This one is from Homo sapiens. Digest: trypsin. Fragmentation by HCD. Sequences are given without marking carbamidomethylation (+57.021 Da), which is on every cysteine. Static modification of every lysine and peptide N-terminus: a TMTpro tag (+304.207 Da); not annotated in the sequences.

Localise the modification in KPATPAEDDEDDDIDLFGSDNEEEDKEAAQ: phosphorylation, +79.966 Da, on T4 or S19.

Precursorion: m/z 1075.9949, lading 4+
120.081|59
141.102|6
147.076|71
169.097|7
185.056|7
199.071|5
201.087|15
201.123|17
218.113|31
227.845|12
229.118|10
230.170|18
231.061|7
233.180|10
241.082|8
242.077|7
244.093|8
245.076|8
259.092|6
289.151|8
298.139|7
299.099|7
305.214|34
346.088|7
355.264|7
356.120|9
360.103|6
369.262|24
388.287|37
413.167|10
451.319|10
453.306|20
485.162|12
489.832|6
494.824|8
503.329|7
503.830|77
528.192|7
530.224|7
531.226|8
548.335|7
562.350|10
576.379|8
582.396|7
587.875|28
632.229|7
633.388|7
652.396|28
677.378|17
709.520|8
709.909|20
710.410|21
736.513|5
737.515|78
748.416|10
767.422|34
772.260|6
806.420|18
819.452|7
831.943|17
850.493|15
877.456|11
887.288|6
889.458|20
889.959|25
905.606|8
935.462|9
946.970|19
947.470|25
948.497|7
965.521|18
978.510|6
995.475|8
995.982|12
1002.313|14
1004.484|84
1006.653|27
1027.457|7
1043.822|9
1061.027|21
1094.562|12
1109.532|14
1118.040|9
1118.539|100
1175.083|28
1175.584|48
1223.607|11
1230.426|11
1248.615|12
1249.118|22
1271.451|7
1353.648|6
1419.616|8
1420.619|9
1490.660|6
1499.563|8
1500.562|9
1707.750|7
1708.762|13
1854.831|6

The site that agrees with b4++ at 503.830, b13++ at 1004.484 and b15++ at 1118.539 is S19 and not T4. The site is S19, and the peptide is written KPATPAEDDEDDDIDLFGS(ph)DNEEEDKEAAQ.

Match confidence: 0.99
Ions assigned: immonium F (120.081), internal PA-CO (141.102), y1+ (147.076), internal PA (169.097), y2-NH3+ (201.087), internal DI-CO (201.123), y2+ (218.113), internal DI (229.118), internal DD (231.061), internal EE-H2O (241.082), internal NE (244.093), internal ED (245.076), internal EE (259.092), y3+ (289.151), internal PAE (298.139), tag ion (305.214), internal DDD (346.088), internal EDD (360.103), b1++ (369.262), internal PAED (413.167), b3++ (453.306), b4-H2O++ (494.824), b4++ (503.830), internal PAEDD (528.192), internal DK (548.335), internal KE (562.350), b6++ (587.875), internal KEA (633.388), b7++ (652.396), internal EDK (677.378), a1+ (709.520), b8++ (709.909), b8++ M+1 (710.410), b1+ (737.515), internal DKEA (748.416), b9++ (767.422), internal EEDK (806.420), b10++ (831.943), y5+ (850.493), b11++ (889.458), b11++ M+1 (889.959), b3+ (905.606), b12++ (946.970), b12++ M+1 (947.470), y6-NH3+ (948.497), y6+ (965.521), b13-H2O++ (995.475), b13-H2O++ M+1 (995.982), b13++ (1004.484), b4+ (1006.653), b14++ (1061.027), y7+ (1094.562), b15-H2O++ (1109.532), b15++ (1118.539), b16++ (1175.083), b16++ M+1 (1175.584), y8+ (1223.607), b17++ (1248.615), b17++ M+1 (1249.118), y13-H3PO4+ (1707.750), y13-H3PO4+ M+1 (1708.762), y14-H3PO4+ (1854.831)